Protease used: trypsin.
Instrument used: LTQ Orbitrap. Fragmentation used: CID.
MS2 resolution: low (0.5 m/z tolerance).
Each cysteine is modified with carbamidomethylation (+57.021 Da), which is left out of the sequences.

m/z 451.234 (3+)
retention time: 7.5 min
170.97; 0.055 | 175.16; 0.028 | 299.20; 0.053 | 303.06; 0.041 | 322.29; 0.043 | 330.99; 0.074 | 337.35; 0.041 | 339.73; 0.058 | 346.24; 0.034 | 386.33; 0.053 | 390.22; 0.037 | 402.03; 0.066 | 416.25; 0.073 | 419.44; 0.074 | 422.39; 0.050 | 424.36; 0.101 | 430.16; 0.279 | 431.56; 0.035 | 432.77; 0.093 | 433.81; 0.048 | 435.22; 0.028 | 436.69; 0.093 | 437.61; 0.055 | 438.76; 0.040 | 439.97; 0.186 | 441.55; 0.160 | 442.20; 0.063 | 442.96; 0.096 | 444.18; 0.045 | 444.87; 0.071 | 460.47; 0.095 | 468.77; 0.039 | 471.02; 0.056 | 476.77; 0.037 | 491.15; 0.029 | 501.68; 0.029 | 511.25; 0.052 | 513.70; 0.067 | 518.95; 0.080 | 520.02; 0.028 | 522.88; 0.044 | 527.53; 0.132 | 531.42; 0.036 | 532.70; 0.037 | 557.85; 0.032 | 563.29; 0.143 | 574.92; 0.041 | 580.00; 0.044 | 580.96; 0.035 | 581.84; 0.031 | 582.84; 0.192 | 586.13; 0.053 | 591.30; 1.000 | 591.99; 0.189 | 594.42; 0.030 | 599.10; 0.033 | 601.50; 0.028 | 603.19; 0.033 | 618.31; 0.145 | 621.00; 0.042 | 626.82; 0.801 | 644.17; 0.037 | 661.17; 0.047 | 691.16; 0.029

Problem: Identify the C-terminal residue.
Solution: Arginine (R)

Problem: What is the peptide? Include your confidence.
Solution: VAKTNM[+15.9949]QM[+15.9949]LQR
Posterior probability: 0.99

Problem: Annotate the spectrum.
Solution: y1 (175.16), b3 (299.20), y3 (416.25), y8 2+ (527.53), y4 (563.29), y9 2+ (591.30), y10 2+ (626.82)